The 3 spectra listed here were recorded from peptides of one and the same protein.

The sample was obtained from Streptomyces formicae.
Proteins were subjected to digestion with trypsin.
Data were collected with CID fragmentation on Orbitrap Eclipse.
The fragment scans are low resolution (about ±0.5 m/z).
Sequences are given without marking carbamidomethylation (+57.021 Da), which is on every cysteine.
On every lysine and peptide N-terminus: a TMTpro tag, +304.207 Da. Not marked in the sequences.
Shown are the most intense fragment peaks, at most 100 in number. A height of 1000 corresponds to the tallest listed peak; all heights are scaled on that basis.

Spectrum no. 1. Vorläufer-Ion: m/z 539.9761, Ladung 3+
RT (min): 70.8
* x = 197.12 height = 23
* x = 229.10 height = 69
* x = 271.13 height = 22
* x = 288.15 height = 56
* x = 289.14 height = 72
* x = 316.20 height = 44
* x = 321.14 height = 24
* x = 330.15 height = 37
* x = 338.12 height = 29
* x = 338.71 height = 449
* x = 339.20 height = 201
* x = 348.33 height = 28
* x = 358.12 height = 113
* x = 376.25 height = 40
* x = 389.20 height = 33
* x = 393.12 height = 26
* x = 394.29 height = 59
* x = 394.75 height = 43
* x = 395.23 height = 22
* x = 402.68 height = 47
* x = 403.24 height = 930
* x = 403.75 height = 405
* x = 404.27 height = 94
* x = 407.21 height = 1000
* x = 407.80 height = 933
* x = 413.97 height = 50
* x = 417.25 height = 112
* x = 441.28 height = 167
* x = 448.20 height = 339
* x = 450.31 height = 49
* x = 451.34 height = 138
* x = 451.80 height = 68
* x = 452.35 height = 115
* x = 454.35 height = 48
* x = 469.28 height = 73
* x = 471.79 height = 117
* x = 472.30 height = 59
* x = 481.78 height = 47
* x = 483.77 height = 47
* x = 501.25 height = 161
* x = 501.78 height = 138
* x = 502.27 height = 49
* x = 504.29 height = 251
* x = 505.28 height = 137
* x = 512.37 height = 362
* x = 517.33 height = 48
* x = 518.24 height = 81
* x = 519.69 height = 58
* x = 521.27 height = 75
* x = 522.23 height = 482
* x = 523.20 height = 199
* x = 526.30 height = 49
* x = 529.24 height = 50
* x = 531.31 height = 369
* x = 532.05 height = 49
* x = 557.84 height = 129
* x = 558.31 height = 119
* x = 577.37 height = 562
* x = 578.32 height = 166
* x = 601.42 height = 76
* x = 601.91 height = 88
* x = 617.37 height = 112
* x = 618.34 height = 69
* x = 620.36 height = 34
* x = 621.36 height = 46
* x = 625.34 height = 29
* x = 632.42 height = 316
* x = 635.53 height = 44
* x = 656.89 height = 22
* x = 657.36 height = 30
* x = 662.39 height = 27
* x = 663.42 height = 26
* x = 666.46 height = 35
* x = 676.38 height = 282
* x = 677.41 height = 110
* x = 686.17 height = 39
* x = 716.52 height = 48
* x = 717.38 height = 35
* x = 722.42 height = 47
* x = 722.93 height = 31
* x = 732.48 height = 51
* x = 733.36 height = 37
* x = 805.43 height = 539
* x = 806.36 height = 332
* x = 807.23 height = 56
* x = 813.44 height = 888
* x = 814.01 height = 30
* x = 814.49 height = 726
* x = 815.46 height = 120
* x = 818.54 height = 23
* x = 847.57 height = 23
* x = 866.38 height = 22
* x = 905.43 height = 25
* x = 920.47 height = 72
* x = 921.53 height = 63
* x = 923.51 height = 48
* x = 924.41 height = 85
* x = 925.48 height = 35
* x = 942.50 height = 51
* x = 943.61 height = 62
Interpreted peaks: 407.21 y7^2+, 813.44 y7, 577.37 b3, 805.43 b5, 806.36 b5 isotope, 676.38 b4, 504.29 y4, 578.32 b3 isotope, 501.25 b7^2+, 557.84 b8^2+, 471.79 y8^2+, 417.25 y3, 617.37 y5, 677.41 b4 isotope, 521.27 y9^2+, 288.15 y2, 942.50 y8, 716.52 y6
Possible peptides: {"SGQVEPVLSELR": "99%"}

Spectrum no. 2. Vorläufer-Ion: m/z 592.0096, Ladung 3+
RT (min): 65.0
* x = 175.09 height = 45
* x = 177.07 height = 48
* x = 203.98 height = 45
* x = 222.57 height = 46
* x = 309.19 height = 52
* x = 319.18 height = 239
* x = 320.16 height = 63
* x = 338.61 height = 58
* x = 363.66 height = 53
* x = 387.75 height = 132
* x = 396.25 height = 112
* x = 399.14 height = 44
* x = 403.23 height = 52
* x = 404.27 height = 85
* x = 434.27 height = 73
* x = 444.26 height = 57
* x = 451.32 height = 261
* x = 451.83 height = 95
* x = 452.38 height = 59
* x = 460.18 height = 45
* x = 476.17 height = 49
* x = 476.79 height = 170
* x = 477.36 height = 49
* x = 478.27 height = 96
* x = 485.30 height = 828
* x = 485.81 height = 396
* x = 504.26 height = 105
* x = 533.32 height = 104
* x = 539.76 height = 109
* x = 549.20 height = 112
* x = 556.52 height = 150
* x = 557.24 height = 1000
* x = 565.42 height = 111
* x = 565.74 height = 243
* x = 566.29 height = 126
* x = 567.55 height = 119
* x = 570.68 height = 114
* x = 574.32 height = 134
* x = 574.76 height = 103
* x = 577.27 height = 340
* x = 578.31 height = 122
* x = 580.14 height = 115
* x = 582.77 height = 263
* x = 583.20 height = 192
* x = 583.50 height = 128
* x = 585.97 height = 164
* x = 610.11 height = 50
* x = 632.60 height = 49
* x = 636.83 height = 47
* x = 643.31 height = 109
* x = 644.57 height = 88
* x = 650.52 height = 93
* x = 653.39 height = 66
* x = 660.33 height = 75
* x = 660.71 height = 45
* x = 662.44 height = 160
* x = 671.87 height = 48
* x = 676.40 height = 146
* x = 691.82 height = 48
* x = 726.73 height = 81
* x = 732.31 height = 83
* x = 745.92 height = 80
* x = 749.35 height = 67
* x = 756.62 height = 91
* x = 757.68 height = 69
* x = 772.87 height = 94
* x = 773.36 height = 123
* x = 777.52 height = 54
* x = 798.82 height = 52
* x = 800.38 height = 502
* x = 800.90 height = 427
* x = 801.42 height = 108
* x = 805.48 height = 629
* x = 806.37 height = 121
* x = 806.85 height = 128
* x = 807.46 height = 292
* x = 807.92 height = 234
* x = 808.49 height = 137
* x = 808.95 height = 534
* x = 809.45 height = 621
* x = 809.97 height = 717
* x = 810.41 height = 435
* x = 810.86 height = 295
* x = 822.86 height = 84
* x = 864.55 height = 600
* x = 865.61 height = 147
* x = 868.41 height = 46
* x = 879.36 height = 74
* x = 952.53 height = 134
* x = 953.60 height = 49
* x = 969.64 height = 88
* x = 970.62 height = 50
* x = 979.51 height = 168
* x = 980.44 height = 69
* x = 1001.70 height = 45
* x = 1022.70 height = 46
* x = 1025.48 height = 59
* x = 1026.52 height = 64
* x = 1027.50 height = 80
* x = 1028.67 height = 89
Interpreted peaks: 485.30 y8^2+, 805.48 b5, 800.38 b12^2+, 577.27 b3, 676.40 b4, 773.36 y6, 578.31 b3 isotope, 806.37 b5 isotope, 643.31 y5-NH3, 451.83 b6^2+, 969.64 y8, 660.33 y5, 444.26 y3, 970.62 y8 isotope, 691.82 y12^2+, 1001.70 b7, 175.09 y1
Possible peptides: {"SGQVEPVLSELRR": "99%"}

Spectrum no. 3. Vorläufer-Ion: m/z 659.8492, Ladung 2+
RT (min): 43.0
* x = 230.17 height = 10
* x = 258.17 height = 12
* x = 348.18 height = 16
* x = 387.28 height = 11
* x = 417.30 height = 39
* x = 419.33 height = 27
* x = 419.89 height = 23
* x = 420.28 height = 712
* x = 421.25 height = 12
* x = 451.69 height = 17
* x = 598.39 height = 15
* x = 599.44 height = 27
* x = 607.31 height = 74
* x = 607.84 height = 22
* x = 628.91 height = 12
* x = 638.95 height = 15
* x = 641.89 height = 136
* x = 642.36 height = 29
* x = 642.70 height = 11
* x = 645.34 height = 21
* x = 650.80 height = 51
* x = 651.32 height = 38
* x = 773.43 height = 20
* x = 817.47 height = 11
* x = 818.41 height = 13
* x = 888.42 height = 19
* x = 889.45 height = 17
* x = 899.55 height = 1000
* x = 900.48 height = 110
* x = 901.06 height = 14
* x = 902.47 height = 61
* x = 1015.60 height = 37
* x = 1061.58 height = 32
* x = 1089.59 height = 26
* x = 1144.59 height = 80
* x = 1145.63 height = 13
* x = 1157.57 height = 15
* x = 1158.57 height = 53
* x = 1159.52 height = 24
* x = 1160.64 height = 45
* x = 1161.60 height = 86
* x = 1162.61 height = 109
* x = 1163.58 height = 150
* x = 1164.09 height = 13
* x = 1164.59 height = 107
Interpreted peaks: 899.55 y7, 420.28 b1, 900.48 y7 isotope, 1144.59 b7, 902.47 b5, 650.80 precursor-H2O^2+, 417.30 y3, 1015.60 b6, 645.34 b3, 773.43 b4, 1145.63 b7 isotope, 421.25 b1 isotope
Possible peptides: {"DPQQEIER": "99%"}

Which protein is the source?
Uncharacterized protein (KY5_2432, A0A291Q6N6).

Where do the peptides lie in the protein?
SGQVEPVLSELR (282-293), SGQVEPVLSELRR (282-294), DPQQEIER (371-378).

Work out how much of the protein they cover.
5% (21 of 455 residues).